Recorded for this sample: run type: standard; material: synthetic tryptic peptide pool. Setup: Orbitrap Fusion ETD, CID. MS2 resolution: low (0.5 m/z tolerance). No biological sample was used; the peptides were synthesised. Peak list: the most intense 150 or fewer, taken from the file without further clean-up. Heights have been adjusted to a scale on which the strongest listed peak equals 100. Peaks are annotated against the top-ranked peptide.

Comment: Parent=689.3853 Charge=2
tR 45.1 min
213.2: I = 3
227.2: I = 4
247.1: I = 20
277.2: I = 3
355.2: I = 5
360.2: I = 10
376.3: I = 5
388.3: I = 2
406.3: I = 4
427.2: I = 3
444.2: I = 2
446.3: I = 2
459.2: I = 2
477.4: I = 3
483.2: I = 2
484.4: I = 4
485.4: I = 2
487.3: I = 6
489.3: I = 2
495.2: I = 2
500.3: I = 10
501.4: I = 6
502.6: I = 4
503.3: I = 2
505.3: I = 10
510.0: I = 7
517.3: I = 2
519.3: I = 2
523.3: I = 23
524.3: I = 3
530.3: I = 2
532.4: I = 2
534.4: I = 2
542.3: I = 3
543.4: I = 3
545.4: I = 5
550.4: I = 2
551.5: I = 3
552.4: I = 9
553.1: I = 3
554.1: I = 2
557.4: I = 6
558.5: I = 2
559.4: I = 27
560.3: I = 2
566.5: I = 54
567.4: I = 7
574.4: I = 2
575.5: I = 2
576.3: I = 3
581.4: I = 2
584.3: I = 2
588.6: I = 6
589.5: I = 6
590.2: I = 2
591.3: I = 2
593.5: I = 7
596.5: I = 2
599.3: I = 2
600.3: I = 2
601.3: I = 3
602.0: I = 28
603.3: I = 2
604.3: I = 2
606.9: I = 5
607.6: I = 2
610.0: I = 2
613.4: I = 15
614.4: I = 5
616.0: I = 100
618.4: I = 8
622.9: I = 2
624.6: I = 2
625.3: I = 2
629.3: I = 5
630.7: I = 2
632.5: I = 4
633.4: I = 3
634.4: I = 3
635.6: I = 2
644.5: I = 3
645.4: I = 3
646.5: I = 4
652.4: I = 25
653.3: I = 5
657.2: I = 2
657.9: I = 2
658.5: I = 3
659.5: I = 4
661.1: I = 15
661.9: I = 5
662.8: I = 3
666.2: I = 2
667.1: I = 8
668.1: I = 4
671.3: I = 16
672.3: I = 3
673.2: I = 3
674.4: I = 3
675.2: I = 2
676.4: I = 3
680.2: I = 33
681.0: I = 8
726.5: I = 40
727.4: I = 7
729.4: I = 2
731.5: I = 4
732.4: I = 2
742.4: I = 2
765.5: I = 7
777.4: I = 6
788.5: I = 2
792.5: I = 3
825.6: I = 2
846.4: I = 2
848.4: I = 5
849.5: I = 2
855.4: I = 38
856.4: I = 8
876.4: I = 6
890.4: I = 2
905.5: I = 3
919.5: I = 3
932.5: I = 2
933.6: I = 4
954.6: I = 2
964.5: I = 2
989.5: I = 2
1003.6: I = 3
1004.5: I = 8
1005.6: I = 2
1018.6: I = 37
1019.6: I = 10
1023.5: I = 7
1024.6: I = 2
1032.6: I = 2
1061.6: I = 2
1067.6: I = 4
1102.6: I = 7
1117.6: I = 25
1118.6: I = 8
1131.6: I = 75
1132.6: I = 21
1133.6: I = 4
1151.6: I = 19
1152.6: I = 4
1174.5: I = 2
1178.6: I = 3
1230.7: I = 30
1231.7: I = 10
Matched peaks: y2 +VE (247.1) | y3 +L (360.2) | y4 +Y (523.3) | y5 +E (652.4) | y6 +I (765.5) | y8 +EE (1023.5) | y9 +K (1151.6) | b2 +II (227.2) | b3 +K (355.2) | b5 +EE (613.4) | b6 +I (726.5) | b7 +E (855.4) | b8 +Y (1018.6) | b9 +L (1131.6) | b9++ (566.5) | b10 +V (1230.7) | b10++ (616.0) | y4-H2O (505.3) | y7-H2O (876.4) | parent-H2O++ (680.2) | y4 isotope (524.3) | b5 isotope (614.4) | y5 isotope (653.3) | b6 isotope (727.4) | b7 isotope (856.4) | b8 isotope (1019.6) | y8 isotope (1024.6) | b9 isotope (1132.6) | y9 isotope (1152.6) | b10 isotope (1231.7)
Possible peptides: {"IIKEEIEYLVE": 0.99}
Mass error: +8.8 ppm | Share of listed intensity explained: 56% | Bonds covered: 8 of 10 | Neutral mass: 1376.756 Da | Peptide ends: one end was not made by the enzyme